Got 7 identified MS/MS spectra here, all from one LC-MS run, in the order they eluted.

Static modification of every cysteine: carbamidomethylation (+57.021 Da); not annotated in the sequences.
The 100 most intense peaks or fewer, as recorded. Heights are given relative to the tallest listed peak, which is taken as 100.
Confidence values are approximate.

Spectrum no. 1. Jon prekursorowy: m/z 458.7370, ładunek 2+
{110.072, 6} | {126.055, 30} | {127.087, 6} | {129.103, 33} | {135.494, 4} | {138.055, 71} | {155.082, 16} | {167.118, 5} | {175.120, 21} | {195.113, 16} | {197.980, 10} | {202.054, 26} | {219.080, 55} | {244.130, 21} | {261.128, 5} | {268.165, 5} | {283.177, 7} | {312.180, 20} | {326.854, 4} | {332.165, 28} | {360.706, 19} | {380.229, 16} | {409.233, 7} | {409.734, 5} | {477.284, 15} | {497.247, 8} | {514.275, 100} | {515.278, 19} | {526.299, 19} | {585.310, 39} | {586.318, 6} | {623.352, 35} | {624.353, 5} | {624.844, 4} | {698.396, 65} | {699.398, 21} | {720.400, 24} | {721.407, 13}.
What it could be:
1) AM(+15.99)LAPGNAR (0.99)
Mods: oxidation on M2
Molecular formula: C37H65N13O12S
Explained intensity: 48%
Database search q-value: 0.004
Protein match: Scavenger receptor cysteine-rich domain-containing protein DMBT1 (DMBT1, Q9UGM3)
Precursor neutral mass: 915.459 Da
Residues whose order the peaks leave open: A1-M2, P5-A8
Fragment matches: y1 (175.120), y5 (514.275), y6 (585.310), y7 (698.396), b2 (219.080), b3 (332.165), y5-17 (497.247), b2-64 (155.082), b3-64 (268.165), M(+15.99)L internal (261.128), y5 isotope (515.278), y6 isotope (586.318), y7 isotope (699.398)

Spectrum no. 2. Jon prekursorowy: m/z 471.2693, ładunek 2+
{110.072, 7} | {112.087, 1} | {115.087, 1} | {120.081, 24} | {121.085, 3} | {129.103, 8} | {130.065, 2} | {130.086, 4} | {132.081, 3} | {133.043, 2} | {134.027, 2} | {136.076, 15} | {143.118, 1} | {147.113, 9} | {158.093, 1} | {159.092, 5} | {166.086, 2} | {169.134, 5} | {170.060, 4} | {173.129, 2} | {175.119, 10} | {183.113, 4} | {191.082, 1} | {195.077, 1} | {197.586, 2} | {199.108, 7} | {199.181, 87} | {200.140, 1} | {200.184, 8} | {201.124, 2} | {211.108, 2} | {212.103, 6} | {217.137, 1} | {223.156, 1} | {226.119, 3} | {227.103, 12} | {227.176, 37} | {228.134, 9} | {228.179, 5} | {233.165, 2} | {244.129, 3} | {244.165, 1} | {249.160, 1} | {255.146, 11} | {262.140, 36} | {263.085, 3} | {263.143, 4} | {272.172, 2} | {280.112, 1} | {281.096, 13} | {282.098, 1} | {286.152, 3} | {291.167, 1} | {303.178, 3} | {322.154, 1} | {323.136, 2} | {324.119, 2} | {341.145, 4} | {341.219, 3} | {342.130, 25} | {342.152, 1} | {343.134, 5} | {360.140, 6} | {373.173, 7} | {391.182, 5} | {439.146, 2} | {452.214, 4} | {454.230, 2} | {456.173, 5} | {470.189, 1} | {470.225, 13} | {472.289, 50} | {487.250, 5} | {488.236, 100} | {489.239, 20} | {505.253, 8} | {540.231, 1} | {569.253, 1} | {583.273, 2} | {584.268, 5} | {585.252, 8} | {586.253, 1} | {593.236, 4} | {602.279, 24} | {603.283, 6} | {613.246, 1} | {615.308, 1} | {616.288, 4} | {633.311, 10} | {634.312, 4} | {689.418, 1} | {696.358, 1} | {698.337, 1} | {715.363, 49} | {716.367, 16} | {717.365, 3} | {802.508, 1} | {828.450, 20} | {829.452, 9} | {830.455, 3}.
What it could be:
1) ILLNPQ(+0.98)DK (0.99)
Mods: deamidation on Q6
Molecular formula: C42H72N10O14
Explained intensity: 69%
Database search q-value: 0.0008
Protein match: Polymeric immunoglobulin receptor (PIGR, P01833)
Precursor neutral mass: 940.524 Da
Residues whose order the peaks leave open: none
Fragment matches: y1 (147.113), y2 (262.140), y3 (391.182), y4 (488.236), y5 (602.279), y6 (715.363), y7 (828.450), b2 (227.176), y1-18 (129.103), y1-17 (130.086), y2-18 (244.129), y3-18 (373.173), y4-18 (470.225), y5-18 (584.268), y5-17 (585.252), y6-17 (698.337), a2 (199.181), PQ(+0.98)-28 internal (199.108), LN-28 internal (200.140), NP internal (212.103), PQ(+0.98) internal (227.103), LN internal (228.134), NPQ(+0.98) internal (341.145), LLN internal (341.219), PQ(+0.98)D internal (342.130), LNPQ(+0.98) internal (454.230), NPQ(+0.98)D internal (456.173), a2 isotope (200.184), b2 isotope (228.179), y2 isotope (263.143), NPQ(+0.98) internal isotope (342.152), PQ(+0.98)D internal isotope (343.134), y4 isotope (489.239), y5-17 isotope (586.253), y5 isotope (603.283), y6 isotope (716.367), y6 2nd isotope (717.365), y7 isotope (829.452), y7 2nd isotope (830.455)

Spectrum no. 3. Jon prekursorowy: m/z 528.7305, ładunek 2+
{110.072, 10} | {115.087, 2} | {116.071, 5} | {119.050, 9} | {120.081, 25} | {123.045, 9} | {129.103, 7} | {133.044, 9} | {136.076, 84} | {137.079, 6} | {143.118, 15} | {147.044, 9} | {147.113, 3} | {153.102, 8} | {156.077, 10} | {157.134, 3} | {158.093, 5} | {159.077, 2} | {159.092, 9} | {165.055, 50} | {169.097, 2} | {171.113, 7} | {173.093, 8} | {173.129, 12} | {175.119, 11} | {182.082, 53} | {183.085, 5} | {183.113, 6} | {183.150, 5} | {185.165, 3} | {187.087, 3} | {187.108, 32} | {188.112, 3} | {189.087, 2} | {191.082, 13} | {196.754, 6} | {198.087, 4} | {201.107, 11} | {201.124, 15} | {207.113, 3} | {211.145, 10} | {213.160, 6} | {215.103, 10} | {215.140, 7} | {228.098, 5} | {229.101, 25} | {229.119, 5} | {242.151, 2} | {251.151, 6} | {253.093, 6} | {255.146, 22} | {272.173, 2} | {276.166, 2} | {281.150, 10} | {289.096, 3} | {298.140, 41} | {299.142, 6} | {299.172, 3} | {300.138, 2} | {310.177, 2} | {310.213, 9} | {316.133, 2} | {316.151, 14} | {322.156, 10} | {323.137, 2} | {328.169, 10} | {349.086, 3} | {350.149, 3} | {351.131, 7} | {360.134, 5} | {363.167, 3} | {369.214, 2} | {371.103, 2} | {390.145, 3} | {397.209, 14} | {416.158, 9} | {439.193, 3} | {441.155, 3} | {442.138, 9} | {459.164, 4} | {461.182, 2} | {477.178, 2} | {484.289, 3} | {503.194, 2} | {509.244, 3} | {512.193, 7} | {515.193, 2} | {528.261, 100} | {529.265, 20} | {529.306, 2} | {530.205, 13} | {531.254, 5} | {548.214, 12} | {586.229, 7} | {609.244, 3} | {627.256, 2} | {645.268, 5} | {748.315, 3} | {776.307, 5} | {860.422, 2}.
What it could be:
1) STGCAAPMVY (0.99)
Mods: only the fixed ones
Molecular formula: C44H69N11O15S2
Explained intensity: 24%
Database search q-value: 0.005
Protein match: Mucin-5B (MUC5B, Q9HC84)
Precursor neutral mass: 1055.446 Da
Residues whose order the peaks leave open: S1-T2, G3-A5
Fragment matches: y1 (182.082), y2 (281.150), y4 (509.244), b2 (189.087), b5 (477.178), b6 (548.214), b7 (645.268), b8 (776.307), b3-18 (228.098), b5-18 (459.164), b7-18 (627.256), a8 (748.315), GCA internal (289.096), APM internal (300.138), PMV internal (328.169), GCAA internal (360.134), TGCA internal (390.145), immonium C(cam) (133.044), immonium Y (136.076), immonium Y isotope (137.079), y1 isotope (183.085)

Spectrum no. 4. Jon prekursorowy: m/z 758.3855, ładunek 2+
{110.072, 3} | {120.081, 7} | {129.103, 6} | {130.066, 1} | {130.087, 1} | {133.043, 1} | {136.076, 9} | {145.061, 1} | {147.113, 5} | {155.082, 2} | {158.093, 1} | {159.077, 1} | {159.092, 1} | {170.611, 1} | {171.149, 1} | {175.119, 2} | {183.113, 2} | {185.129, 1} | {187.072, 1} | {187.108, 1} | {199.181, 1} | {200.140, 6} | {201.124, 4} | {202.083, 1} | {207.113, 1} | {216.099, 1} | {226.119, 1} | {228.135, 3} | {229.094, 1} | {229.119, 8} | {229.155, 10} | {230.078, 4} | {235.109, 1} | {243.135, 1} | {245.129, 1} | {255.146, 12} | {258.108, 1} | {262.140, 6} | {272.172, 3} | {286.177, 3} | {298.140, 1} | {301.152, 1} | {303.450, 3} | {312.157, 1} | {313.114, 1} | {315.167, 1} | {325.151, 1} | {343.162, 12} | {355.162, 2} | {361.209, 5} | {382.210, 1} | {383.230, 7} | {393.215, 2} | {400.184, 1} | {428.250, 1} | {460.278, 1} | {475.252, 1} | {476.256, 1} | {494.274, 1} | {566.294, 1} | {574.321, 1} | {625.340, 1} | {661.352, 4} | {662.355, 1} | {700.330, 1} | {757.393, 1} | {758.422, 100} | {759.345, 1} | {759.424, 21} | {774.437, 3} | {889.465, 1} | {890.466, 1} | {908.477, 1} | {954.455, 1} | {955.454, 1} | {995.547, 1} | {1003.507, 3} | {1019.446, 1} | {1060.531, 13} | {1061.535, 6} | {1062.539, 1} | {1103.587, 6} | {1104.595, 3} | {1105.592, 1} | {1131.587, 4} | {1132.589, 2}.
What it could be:
1) LDNLGNDLSNVVDK (0.99)
Mods: none
Molecular formula: C63H106N18O25
Explained intensity: 26%
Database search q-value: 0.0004
Protein match: BPI fold-containing family A member 2 (BPIFA2, Q96DR5)
Precursor neutral mass: 1514.756 Da
Residues whose order the peaks leave open: L1-D2
Fragment matches: y1 (147.113), y2 (262.140), y3 (361.209), y4 (460.278), y5 (574.321), y6 (661.352), y7 (774.437), y8 (889.465), y9 (1003.507), y10 (1060.531), b2 (229.119), b3 (343.162), y1-18 (129.103), y1-17 (130.087), b3-18 (325.151), a2 (201.124), a3 (315.167), SNV internal (301.152), DNLG internal (400.184), y6 isotope (662.355), y8 isotope (890.466), y10 isotope (1061.535), y10 2nd isotope (1062.539)

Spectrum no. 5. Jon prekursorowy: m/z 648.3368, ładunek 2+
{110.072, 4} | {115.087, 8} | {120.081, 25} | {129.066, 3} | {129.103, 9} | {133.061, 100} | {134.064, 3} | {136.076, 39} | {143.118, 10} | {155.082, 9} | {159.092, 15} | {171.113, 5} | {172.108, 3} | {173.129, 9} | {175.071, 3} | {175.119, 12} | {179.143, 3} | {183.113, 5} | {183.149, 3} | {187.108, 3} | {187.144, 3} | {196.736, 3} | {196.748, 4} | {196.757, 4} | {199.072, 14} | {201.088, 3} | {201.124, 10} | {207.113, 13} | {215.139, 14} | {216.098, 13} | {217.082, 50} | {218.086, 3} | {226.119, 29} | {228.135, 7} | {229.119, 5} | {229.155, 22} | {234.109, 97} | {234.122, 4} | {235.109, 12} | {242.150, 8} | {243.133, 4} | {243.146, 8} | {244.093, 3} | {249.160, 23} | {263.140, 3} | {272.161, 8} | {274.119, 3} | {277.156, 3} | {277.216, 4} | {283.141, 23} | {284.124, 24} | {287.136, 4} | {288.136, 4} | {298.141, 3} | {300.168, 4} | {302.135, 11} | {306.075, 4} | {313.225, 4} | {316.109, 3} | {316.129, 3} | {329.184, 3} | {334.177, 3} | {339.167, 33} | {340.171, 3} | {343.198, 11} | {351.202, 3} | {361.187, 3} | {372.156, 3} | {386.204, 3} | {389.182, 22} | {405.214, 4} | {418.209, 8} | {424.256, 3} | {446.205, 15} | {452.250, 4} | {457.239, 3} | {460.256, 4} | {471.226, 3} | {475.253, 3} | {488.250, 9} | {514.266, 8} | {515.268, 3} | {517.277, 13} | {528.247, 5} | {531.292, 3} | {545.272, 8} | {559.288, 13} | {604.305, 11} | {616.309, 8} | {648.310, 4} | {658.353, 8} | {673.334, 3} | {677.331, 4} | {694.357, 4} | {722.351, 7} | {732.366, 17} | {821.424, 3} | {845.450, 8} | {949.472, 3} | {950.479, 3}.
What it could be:
1) YLGPQYVAGITN (0.99)
Mods: none
Molecular formula: C60H90N14O18
Explained intensity: 49%
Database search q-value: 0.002
Protein match: Lactotransferrin (LTF, P02788)
Precursor neutral mass: 1294.659 Da
Residues whose order the peaks leave open: Y1-L2, P4-Q5, A8-G9
Fragment matches: y1 (133.061), y2 (234.109), y5 (475.253), b2 (277.156), b3 (334.177), b5 (559.288), b6 (722.351), b7 (821.424), b9 (949.472), y2-18 (216.098), y2-17 (217.082), y3-18 (329.184), y4-18 (386.204), y5-18 (457.239), a2 (249.160), a5 (531.292), a6 (694.357), VAG internal (228.135), AGI internal (242.150), GIT internal (272.161), GPQ internal (283.141), AGIT internal (343.198), PQY internal (389.182), GPQY internal (446.205), PQYV internal (488.250), PQYVAG internal (616.309), immonium Y (136.076), y1 isotope (134.064), y2-17 isotope (218.086), b9 isotope (950.479)

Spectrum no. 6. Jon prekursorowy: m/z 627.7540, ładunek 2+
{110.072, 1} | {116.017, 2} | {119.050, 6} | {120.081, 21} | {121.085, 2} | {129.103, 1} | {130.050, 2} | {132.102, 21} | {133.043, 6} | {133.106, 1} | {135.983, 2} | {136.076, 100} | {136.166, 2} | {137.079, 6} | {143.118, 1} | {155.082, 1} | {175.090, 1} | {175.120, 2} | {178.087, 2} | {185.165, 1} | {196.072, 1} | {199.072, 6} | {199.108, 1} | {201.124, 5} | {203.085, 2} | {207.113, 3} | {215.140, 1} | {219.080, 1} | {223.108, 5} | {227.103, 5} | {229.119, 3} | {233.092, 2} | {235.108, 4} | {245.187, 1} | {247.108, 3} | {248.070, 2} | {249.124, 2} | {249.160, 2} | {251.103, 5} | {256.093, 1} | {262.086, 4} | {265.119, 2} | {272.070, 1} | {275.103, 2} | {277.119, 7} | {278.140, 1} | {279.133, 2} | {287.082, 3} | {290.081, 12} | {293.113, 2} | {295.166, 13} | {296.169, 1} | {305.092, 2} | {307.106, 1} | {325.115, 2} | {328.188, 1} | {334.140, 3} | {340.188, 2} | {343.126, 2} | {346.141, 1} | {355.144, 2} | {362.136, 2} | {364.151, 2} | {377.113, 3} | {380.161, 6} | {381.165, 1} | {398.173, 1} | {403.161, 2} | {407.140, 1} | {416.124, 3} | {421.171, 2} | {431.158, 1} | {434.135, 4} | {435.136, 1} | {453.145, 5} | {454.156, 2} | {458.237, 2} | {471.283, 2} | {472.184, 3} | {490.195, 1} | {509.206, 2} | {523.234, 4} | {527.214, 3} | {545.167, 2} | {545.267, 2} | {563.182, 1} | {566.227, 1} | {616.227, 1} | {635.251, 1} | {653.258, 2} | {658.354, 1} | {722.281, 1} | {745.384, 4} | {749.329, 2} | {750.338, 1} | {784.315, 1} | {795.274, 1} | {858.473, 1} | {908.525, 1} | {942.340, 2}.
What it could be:
1) YSFEGSCEYI (0.98)
Mods: only the fixed ones
Molecular formula: C56H75N11O20S
Explained intensity: 69%
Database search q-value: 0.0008
Protein match: Mucin-5B (MUC5B, Q9HC84)
Precursor neutral mass: 1253.493 Da
Residues whose order the peaks leave open: Y1-S2, G5-E8
Fragment matches: y1 (132.102), y2 (295.166), b2 (251.103), b3 (398.173), b4 (527.214), b2-18 (233.092), b3-18 (380.161), b4-18 (509.206), b5-18 (566.227), b6-18 (653.258), b8-18 (942.340), a2 (223.108), SF-28 internal (207.113), SF internal (235.108), SC internal (248.070), FE-28 internal (249.124), CE-28 internal (262.086), EY-28 internal (265.119), CE-18 internal (272.070), EY-18 internal (275.103), FE internal (277.119), GSC-18 internal (287.082), CE internal (290.081), EY internal (293.113), GSC internal (305.092), FEG internal (334.140), SFE-18 internal (346.141), SFE internal (364.151), SCE internal (377.113), SFEG internal (421.171), EGSC internal (434.135), CEY-18 internal (435.136), CEY internal (453.145), immonium F (120.081), immonium C(cam) (133.043), immonium Y (136.076), immonium F isotope (121.085), y1 isotope (133.106), immonium Y isotope (137.079), y2 isotope (296.169), b3-18 isotope (381.165)

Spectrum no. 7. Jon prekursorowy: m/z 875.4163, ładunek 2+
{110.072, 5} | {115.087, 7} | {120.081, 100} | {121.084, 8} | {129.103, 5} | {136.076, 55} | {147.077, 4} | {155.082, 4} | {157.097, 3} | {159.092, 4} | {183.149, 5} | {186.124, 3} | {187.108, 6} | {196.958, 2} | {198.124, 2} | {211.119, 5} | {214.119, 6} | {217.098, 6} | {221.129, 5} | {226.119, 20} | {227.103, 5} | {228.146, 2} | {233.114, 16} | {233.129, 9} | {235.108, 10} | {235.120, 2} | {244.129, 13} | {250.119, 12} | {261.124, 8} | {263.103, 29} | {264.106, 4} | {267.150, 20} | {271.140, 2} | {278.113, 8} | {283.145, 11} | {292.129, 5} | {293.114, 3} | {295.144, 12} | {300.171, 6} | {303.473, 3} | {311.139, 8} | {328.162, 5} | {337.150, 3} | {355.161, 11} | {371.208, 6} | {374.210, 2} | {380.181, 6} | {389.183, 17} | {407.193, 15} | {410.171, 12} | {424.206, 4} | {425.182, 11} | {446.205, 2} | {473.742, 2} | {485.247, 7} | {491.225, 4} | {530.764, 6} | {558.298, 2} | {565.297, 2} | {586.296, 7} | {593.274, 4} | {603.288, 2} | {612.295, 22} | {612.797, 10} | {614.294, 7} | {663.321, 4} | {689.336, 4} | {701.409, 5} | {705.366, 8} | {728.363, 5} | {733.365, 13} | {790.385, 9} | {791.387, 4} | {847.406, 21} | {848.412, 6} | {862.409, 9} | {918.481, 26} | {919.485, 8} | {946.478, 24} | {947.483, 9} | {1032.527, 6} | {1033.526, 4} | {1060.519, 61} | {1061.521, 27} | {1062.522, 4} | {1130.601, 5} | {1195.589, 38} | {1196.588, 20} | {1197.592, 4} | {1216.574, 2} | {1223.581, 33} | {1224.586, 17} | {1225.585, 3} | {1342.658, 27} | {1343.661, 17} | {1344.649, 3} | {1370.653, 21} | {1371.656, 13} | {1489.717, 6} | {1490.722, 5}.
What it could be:
1) AREQTFGGVNYFFDV (0.99)
Mods: none
Molecular formula: C81H112N20O24
Explained intensity: 77%
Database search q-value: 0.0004
Protein match: Cystatin-S (CST4, P01036)
Precursor neutral mass: 1748.818 Da
Residues whose order the peaks leave open: A1-R2, E3-Q4, D14-V15
Fragment matches: y2 (233.114), y3 (380.181), b2 (228.146), b4 (485.247), b5 (586.296), b6 (733.365), b7 (790.385), b8 (847.406), b8^2+ (424.206), b9 (946.478), b9^2+ (473.742), b10 (1060.519), b10^2+ (530.764), b11 (1223.581), b11^2+ (612.295), b12 (1370.653), b2-17 (211.119), b11-18^2+ (603.288), a5 (558.298), a6 (705.366), a9 (918.481), a10 (1032.527), a11 (1195.589), a12 (1342.658), GV-28 internal (129.103), GV internal (157.097), VN-28 internal (186.124), VN internal (214.119), FD-28 internal (235.108), NY-28 internal (250.119), FD internal (263.103), FF-28 internal (267.150), GVN internal (271.140), NY internal (278.113), YF-28 internal (283.145), FF internal (295.144), YF internal (311.139), GGVN internal (328.162), FFD internal (410.171), NYF internal (425.182), immonium F (120.081), immonium Y (136.076), immonium F isotope (121.084), FD internal isotope (264.106), b11^2+ isotope (612.797), b7 isotope (791.387), b8 isotope (848.412), a9 isotope (919.485), b9 isotope (947.483), a10 isotope (1033.526), b10 isotope (1061.521), b10 2nd isotope (1062.522), a11 isotope (1196.588), a11 2nd isotope (1197.592), b11 isotope (1224.586), b11 2nd isotope (1225.585), a12 isotope (1343.661), b12 isotope (1371.656)

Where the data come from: The sample derives from Homo sapiens. Experimental condition: material: sputum. Digestion of the proteins employed trypsin. Recorded on Q Exactive HF.